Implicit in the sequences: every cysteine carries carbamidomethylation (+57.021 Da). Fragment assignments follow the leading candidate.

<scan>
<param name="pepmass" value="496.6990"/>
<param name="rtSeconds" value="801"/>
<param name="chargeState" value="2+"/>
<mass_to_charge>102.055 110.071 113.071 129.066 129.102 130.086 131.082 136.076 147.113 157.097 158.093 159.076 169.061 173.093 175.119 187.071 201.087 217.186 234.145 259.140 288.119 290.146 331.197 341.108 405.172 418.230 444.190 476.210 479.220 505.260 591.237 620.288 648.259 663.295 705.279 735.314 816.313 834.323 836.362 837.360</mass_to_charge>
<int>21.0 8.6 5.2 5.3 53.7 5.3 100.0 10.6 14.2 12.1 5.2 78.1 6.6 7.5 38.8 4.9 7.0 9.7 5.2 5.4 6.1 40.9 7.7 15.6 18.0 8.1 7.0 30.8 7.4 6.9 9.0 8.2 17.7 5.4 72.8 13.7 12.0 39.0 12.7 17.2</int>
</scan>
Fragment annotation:
mz,ion
102.06,imm(E)
131.08,a2
158.09,y1-NH3
159.08,b2
169.06,int EG-H2O
173.09,int AE-CO
175.12,y1
187.07,int EG
201.09,int AE
288.12,b3
290.15,y2
405.17,y3
476.21,y4
591.24,y5
648.26,y6
705.28,y7
816.31,y8-H2O
834.32,y8
Candidate: SAEGGDADDR 0.99
Formula: C36H57N13O20
Theoretical neutral mass: 991.3843 Da
Precursor mass error: -0.8 ppm
Bonds covered: 8 of 9
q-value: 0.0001
Precursor neutral mass: 991.383 Da

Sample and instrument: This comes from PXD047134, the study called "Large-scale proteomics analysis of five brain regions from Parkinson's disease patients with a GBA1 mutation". The sample derives from Homo sapiens. Recorded for this sample: material: brain tissue; clinical group: idiopathic Parkinson's disease. Proteins were subjected to digestion with trypsin. Data were collected with HCD fragmentation on Q Exactive HF.